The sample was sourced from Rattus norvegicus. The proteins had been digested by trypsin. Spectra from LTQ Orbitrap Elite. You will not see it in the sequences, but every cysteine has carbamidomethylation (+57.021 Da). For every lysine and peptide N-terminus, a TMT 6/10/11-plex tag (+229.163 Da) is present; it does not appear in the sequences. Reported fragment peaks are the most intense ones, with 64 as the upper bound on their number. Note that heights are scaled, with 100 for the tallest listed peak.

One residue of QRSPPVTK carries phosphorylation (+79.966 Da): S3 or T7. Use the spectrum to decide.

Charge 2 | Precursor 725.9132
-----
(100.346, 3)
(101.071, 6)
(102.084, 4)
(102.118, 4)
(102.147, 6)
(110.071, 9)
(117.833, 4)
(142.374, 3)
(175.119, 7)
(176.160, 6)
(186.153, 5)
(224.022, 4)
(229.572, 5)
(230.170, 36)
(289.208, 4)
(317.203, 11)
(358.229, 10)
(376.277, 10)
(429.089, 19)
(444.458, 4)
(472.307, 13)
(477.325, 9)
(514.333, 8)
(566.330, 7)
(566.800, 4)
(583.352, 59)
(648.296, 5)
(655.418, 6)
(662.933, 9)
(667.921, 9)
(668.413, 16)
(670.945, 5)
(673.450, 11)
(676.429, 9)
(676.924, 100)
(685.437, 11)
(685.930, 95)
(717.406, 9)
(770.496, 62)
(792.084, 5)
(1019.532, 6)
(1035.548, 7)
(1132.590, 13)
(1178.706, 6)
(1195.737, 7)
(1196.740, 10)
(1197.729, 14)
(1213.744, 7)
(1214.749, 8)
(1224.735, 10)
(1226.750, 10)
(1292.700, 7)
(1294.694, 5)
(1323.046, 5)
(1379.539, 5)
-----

Modification at S3 explains y2 at 477.325, y4 at 673.450 and y5 at 770.496; modification at T7 does not. The site is S3, and the peptide is written QRS[+79.9663]PPVTK.

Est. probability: 0.99
Matched peaks: 376.277: y1, 477.325: y2, 673.450: y4, 770.496: y5, 358.229: b1, 514.333: b2, 583.352: b3-H3PO4, 676.924: p-H3PO4 2+, 717.406: p-NH3 2+, 101.071: Imm-Q, 230.170: whole tag